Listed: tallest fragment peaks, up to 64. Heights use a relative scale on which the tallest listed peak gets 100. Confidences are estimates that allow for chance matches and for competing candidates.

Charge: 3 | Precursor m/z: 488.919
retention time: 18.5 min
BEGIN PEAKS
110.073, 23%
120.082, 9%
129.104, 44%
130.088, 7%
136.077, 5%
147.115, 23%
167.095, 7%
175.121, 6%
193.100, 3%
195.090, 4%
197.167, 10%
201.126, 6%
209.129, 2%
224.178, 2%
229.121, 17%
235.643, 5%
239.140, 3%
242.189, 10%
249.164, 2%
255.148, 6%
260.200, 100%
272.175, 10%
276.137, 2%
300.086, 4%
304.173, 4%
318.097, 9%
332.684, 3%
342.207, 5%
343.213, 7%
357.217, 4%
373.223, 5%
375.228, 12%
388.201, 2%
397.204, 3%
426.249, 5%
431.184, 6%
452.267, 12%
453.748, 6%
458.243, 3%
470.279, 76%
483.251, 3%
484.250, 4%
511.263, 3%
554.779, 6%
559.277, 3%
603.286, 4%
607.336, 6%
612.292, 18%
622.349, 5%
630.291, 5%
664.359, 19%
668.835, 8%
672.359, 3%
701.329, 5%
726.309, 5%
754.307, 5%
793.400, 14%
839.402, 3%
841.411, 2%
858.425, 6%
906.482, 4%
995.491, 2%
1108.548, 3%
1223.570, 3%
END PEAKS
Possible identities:
1) KIDSDLEGHPTPR (confident, 99%)
Modified residues: none
Theoretical neutral mass: 1463.7369 Da
Bond coverage: 12 of 12
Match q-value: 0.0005
Organism: Drosophila melanogaster
Order not shown by the fragments: none
Matched peaks: 175.121 (y1); 272.175 (y2); 373.223 (y3); 470.279 (y4); 235.643 (y4²⁺); 607.336 (y5); 304.173 (y5²⁺); 664.359 (y6); 332.684 (y6²⁺); 793.400 (y7); 397.204 (y7²⁺); 906.482 (y8); 453.748 (y8²⁺); 511.263 (y9²⁺); 1108.548 (y10); 554.779 (y10²⁺); 1223.570 (y11); 612.292 (y11²⁺); 668.835 (y12²⁺); 242.189 (b2); 357.217 (b3); 559.277 (b5); 672.359 (b6); 858.425 (b8); 995.491 (b9); 255.148 (y2-NH3); 452.267 (y4-H2O); 388.201 (y7-H2O²⁺); 603.286 (y11-H2O²⁺); 224.178 (b2-H2O); 841.411 (b8-NH3); 483.251 (p-NH3³⁺); 167.095 (int. GH-CO); 195.090 (int. GH); 201.126 (int. ID-CO); 229.121 (int. ID); 300.086 (int. DSD-H2O); 318.097 (int. DSD); 431.184 (int. IDSD); 110.073 (imm. H)

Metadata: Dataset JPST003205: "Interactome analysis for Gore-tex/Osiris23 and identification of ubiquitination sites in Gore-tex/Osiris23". Source species: Drosophila melanogaster. Digestion: trypsin.